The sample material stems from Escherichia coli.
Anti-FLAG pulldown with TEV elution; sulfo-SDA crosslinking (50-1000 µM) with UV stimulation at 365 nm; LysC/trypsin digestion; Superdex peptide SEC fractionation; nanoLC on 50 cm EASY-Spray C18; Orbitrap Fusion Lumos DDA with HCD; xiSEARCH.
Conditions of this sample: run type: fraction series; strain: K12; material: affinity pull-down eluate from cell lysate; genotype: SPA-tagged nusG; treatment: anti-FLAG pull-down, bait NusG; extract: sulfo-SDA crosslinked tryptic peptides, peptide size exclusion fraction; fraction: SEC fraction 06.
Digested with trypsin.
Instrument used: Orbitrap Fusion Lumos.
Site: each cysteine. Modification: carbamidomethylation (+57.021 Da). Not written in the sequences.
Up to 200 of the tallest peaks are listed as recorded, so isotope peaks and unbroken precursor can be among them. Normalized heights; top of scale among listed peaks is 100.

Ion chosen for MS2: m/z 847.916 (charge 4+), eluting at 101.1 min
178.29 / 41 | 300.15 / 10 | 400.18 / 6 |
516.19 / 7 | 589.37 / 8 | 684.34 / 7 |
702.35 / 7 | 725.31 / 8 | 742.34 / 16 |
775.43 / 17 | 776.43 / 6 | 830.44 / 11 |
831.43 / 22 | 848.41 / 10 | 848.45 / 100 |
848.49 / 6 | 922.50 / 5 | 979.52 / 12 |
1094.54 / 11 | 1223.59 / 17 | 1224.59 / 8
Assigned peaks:
m/z 589.37: y5+
m/z 775.43: y7+
m/z 922.50: y8+
m/z 979.52: y9+
m/z 1094.54: y10+
m/z 1223.59: y11+
m/z 742.34: b7+
m/z 725.31: b7-NH3+
m/z 300.15: int. GEL
m/z 400.18: int. QVGD
m/z 776.43: y7+ 13C
m/z 1224.59: y11+ 13C
Top candidate: NAQGELEIQVGDEVDVALDAVEDGFGETLLSR
Probability: 60%
Other candidates: something unlisted - 40%
Measured neutral mass: 3387.635 Da